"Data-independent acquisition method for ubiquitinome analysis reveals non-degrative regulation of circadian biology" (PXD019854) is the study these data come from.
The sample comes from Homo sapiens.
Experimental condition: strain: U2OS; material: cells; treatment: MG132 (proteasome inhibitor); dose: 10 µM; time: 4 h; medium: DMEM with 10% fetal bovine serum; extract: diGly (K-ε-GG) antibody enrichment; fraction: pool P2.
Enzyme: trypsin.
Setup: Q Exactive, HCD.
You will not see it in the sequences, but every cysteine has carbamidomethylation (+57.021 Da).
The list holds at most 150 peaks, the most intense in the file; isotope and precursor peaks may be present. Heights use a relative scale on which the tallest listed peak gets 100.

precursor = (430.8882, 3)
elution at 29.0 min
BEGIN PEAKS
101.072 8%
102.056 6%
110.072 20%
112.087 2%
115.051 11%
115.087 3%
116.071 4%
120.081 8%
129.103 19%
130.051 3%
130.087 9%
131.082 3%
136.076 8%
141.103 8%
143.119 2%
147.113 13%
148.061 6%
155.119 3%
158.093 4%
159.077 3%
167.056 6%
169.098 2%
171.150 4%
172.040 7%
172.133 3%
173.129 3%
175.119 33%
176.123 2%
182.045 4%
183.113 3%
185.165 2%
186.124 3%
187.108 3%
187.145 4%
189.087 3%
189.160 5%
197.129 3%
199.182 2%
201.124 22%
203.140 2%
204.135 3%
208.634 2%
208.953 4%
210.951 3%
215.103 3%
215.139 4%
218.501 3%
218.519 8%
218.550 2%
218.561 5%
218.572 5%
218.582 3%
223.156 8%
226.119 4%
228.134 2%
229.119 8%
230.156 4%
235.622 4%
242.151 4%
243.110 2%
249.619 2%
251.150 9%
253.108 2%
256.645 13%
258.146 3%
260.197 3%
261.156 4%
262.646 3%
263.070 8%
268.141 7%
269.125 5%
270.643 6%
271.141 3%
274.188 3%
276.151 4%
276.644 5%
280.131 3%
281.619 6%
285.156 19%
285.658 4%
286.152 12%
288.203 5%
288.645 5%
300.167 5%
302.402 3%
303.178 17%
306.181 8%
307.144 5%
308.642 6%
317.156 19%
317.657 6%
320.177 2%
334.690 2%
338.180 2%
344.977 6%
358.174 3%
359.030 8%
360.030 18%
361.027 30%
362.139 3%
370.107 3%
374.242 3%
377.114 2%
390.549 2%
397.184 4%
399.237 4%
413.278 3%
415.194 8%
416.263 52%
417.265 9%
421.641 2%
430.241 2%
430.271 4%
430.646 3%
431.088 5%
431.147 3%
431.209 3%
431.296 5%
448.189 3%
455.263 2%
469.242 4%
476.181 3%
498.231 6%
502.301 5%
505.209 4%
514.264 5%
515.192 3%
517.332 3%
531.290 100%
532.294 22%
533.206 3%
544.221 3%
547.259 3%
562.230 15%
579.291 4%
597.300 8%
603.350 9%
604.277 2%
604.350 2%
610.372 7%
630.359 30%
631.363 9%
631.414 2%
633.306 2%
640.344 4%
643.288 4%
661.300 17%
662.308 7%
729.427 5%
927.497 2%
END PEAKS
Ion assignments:
175.119 y1
303.178 y2
416.263 y3
208.634 y3^2
531.290 y4
630.359 y5
729.427 y6
300.167 b2
415.194 b3
562.230 b4
281.619 b4^2
661.300 b5
158.093 y1-17
286.152 y2-17
399.237 y3-17
514.264 y4-17
927.497 y8-64
397.184 b3-18
498.231 b4-64
544.221 b4-18
597.300 b5-64
643.288 b5-18
633.306 a5
362.139 int DM(ox)V
505.209 int K(gg)DM(ox)
604.277 int K(gg)DM(ox)V
101.072 immonium Q
112.087 immonium R-17
176.123 y1+i
417.265 y3+i
532.294 y4+i
631.363 y5+i
662.308 b5+i
Suggested sequence: GK(gg)DM(ox)VVDIQR
Confidence: 99%
Modifications: a diglycine remnant of ubiquitin on K2 and oxidation on M4
Share of listed intensity explained: 40%
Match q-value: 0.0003
Organism: Homo sapiens
Precursor neutral mass: 1289.643 Da